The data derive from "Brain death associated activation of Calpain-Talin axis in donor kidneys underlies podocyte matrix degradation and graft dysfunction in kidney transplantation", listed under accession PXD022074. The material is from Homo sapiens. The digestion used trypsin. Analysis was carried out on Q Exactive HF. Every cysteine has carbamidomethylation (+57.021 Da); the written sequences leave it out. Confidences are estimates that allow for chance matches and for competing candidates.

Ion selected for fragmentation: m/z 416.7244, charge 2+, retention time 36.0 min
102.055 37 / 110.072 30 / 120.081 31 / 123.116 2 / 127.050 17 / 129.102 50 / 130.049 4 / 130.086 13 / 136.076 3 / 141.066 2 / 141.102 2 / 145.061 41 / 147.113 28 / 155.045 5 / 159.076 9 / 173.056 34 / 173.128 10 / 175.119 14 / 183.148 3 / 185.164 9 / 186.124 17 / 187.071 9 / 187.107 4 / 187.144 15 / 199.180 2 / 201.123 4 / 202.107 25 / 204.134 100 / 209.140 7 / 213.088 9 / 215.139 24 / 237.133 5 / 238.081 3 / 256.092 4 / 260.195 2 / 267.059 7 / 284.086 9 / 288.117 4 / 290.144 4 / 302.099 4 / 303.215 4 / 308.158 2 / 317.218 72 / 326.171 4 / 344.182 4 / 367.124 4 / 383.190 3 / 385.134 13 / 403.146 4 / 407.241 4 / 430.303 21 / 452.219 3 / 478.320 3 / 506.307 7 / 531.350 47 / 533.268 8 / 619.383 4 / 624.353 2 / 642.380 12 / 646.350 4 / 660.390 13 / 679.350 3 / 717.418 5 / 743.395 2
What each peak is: 102.055 E immonium; 129.102 y1-H2O; 130.086 y1-NH3; 145.061 a2; 147.113 y1; 155.045 b2-H2O; 159.076 internal GE-CO; 173.056 b2; 186.124 y2-H2O; 187.071 internal GE; 187.107 y2-NH3; 187.144 internal TL-CO; 204.134 y2; 215.139 internal TL; 284.086 b3-H2O; 288.117 internal GET; 302.099 b3; 317.218 y3; 326.171 internal ETL-H2O; 344.182 internal ETL; 385.134 b4-H2O; 403.146 b4; 430.303 y4; 531.350 y5; 642.380 y6-H2O; 660.390 y6; 717.418 y7
Suggested sequence: DGETLLGK
Match probability: 99%
Modifications: none
Elemental formula: C35H61N9O14
Calculated monoisotopic mass: 831.4338 Da
Bonds covered: 7 of 7
Source protein: Cubilin (CUBN, O60494)
Protein positions: 770-777
Organism: Homo sapiens
Precursor neutral mass: 831.434 Da
Order not shown by the fragments: none